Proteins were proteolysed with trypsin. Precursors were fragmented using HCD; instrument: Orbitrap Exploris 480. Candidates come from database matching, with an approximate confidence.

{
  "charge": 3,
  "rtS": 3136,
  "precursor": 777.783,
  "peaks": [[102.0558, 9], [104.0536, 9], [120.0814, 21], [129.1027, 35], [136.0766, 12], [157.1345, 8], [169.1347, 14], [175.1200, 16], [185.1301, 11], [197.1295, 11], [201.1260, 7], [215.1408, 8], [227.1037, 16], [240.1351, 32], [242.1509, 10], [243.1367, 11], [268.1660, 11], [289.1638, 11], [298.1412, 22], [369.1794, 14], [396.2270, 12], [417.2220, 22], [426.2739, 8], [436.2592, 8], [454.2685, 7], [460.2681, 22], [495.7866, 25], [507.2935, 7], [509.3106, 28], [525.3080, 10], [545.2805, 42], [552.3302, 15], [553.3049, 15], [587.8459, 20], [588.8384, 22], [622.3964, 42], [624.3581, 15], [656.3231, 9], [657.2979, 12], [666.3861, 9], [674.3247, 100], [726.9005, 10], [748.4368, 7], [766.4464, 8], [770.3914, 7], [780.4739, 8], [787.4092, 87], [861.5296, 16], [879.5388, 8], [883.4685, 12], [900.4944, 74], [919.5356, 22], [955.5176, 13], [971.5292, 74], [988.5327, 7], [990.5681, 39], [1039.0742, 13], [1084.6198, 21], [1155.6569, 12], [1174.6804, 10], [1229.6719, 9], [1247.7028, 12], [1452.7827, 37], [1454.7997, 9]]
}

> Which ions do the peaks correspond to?
102.0558: imm. E | 157.1345: internal AL-CO | 169.1347: internal VP-CO | 175.1200: y1 | 185.1301: internal AL | 197.1295: internal VP | 215.1408: internal LE-CO | 227.1037: internal PE | 240.1351: b3-H2O | 242.1509: internal GAL | 243.1367: internal LE | 268.1660: internal PVA | 289.1638: y2 | 298.1412: internal PEA | 369.1794: internal PEAA | 396.2270: internal PVAGA | 417.2220: y3 | 426.2739: a5 | 436.2592: b5-H2O | 454.2685: b5 | 507.2935: b6-H2O | 509.3106: internal PVAGAL | 525.3080: b6 | 545.2805: y4 | 553.3049: internal PEAALA | 656.3231: y5-H2O | 657.2979: y5-NH3 | 674.3247: y5 | 726.9005: y13²⁺ | 748.4368: b9-H2O | 766.4464: b9 | 770.3914: y6-NH3 | 787.4092: y6 | 861.5296: b10-H2O | 879.5388: b10 | 883.4685: y7-NH3 | 900.4944: y7 | 971.5292: y8 | 1084.6198: y9 | 1155.6569: y10 | 1247.7028: b14 | 1452.7827: y13

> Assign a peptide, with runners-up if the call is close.
ASVPVAGALLPEAALALLEQQNR
Match probability: 0.90

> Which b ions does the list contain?
b5, b6, b9, b10 and b14.

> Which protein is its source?
HTH merR-type domain-containing protein (DVU_3186, Q725K8, Nitratidesulfovibrio vulgaris), residues 173 to 195.

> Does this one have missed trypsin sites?
There are none.